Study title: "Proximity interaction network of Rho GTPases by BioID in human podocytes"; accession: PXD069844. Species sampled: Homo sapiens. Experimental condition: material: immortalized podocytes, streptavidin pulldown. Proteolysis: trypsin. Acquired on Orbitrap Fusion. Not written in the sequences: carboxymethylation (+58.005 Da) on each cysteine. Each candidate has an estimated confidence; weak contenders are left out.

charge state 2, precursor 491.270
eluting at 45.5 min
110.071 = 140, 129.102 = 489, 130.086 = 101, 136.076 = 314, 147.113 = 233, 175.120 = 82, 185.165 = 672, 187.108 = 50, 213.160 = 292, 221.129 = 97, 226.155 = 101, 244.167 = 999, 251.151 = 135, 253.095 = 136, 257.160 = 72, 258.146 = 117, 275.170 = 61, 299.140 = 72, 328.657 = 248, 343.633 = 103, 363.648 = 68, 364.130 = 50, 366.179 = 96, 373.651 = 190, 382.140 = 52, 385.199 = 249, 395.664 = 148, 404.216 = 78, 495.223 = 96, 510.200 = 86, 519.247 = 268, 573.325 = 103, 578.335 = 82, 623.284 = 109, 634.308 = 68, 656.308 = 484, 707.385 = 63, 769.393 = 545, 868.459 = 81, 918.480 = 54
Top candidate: LVIHDEQK
Probability: 99%
Other candidates: none in contention
Modifications: none | Formula: C43H72N12O14 | Intensity explained: 65% | Backbone bonds with an ion: 7 of 7 | Measured neutral mass: 980.525 Da
Peaks accounted for:
110.07  imm(H)
129.10  y1-H2O
130.09  y1-NH3
147.11  y1
185.17  a2
213.16  b2
251.15  IH internal
253.10  HD internal
258.15  y2-NH3
275.17  y2
328.66  y5^2
364.13  HDE-H2O internal
366.18  IHD internal
382.14  HDE internal
385.20  y6^2
404.22  y3
495.22  IHDE internal
510.20  HDEQ internal
519.25  y4
578.34  b5
656.31  y5
707.39  b6
769.39  y6
868.46  y7